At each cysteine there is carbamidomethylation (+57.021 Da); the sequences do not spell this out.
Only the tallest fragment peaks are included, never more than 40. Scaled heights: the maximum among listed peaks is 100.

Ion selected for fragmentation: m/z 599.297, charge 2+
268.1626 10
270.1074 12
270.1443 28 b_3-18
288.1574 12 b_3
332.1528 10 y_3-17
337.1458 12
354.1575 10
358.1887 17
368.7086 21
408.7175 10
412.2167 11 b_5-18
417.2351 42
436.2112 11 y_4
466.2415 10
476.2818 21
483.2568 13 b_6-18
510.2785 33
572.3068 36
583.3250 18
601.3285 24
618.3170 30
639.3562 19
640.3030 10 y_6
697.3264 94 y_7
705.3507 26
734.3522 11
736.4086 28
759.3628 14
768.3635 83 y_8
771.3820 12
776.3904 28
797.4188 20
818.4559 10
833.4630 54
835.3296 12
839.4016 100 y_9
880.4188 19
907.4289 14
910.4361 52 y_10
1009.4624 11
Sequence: SSLAAAGGFSSSR
P(correct): 99%
Chemical formula: C49H80N16O19
Intensity explained: 42%
Bonds covered: 6 of 12
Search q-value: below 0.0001
Precursor neutral mass: 1196.579 Da

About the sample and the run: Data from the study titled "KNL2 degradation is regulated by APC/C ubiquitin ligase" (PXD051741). The sample derives from Arabidopsis thaliana. Digestion was done with trypsin. Measured on maXis.